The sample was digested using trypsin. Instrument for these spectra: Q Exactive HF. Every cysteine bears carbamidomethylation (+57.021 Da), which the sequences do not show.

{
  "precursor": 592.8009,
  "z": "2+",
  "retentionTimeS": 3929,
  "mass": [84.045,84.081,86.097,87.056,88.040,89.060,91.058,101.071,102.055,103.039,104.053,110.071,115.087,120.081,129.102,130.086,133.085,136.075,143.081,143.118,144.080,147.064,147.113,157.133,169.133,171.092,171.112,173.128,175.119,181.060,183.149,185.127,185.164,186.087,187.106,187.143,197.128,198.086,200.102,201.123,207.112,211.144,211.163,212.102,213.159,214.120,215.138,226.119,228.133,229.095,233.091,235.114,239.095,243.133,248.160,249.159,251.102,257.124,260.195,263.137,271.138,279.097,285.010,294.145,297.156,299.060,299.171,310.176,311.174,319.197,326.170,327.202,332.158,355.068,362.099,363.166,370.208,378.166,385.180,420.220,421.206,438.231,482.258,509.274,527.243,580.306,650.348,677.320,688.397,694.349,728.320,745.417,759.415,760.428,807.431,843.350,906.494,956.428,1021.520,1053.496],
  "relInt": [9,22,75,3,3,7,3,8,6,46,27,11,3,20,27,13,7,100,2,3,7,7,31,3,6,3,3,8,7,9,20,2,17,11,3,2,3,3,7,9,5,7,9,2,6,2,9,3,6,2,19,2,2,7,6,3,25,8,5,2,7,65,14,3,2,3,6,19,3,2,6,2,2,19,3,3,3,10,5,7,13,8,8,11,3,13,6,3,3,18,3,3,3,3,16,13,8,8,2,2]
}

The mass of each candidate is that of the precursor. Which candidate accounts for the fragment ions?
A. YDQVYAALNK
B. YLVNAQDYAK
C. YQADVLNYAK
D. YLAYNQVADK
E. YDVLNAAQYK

E, namely YDVLNAAQYK. Matched b and y ions by option: 4 for A, 2 for B, 3 for C, 2 for D and 11 for E.

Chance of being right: 99%
Explained peaks: immonium Q-NH3 84.045, immonium K-NH3 84.081, immonium L/I 86.097, immonium N 87.056, immonium D 88.040, immonium Q 101.071, internal AA-CO 115.087, y1-H2O 129.102, y1-NH3 130.086, immonium Y 136.075, internal AA 143.081, y1 147.113, internal VL-CO 185.164, internal NA 186.087, internal AQ 200.102, internal VL 213.159, internal LN 228.133, a2 251.102, internal NAA 257.124, internal AAQ 271.138, b2 279.097, internal LNA 299.171, y2 310.176, y2 isotope 311.174, internal VLN 327.202, internal AQY 363.166, internal LNAA 370.208, b3 378.166, internal NAAQ 385.180, y3-H2O 420.220, y3-NH3 421.206, y3 438.231, y4 509.274, y5 580.306, y6-NH3 677.320, y6 694.349, y7 807.431, y8 906.494, y9 1021.520